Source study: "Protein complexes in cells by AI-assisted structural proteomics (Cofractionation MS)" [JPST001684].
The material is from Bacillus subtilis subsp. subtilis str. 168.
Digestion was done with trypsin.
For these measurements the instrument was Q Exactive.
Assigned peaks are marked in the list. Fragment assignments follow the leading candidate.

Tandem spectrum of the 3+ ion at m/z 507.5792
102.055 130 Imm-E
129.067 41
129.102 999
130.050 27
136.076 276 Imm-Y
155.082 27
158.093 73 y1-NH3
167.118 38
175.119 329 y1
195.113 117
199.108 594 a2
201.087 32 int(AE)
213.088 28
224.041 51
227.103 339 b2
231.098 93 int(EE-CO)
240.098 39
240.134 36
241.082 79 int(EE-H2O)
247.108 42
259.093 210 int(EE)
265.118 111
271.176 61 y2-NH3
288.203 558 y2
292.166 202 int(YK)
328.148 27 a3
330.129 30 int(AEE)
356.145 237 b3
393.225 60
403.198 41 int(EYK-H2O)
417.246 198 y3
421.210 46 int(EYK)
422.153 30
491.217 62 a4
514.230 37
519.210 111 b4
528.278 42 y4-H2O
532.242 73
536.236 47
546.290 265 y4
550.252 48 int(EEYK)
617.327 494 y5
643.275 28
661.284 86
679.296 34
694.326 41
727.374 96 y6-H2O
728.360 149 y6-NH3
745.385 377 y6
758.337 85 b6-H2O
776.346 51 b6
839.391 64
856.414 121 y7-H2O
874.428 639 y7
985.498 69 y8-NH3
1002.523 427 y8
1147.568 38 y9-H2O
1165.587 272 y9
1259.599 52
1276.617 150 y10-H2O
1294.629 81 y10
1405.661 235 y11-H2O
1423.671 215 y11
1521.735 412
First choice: PEEYKEQAEELR
Estimated probability: 99%
Not ruled out: none found
Formula: C65H101N17O25 | Error: +0.2 ppm | Intensity explained: 75% | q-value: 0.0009 | Precursor neutral mass: 1519.716 Da